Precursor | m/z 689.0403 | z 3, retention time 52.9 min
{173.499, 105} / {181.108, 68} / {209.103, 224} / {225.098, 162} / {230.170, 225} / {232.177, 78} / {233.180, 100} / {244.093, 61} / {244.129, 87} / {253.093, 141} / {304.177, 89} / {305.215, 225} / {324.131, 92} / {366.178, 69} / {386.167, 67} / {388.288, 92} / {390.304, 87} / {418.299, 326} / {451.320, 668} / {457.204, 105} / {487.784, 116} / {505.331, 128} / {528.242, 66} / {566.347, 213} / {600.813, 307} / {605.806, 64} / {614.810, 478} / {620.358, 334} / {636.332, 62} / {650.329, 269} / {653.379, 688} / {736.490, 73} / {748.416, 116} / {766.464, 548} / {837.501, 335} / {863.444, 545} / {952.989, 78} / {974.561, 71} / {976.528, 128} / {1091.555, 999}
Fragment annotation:
451.32  y1
566.35  y2
653.38  y3
766.46  y4
837.50  y5
974.56  y6
487.78  y6++
418.30  b1
505.33  b2
620.36  b3
748.42  b4
863.44  b5
976.53  b6
1091.56  b7
614.81  b8++
650.33  b9++
605.81  b8-H2O++
390.30  a1
181.11  internal HA-CO
209.10  internal HA
225.10  internal DH-CO
244.09  internal DQ
253.09  internal DH
324.13  internal DHA
366.18  internal LDH
305.22  cleaved tag
First choice: (+304.21)-LSDQDLDHALSDK(+304.21) (confident, 99%)
Modifications: a TMTpro tag on the N-terminus and a TMTpro tag on K13; Molecular formula: C76[13C]14H147N19[15N]4O31; Calculated monoisotopic mass: 2064.0984 Da; Share of listed intensity explained: 82%; Backbone bonds with an ion: 12 of 12; Taxon: Rattus norvegicus; Neutral mass: 2064.099 Da

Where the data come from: Species: Rattus norvegicus. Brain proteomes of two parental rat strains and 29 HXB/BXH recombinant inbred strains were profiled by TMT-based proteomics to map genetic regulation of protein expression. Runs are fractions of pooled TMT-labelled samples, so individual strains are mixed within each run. Experimental condition: material: whole brain. Proteolytic enzyme: trypsin. Fragmentation was carried out by HCD, with Orbitrap Fusion as the instrument.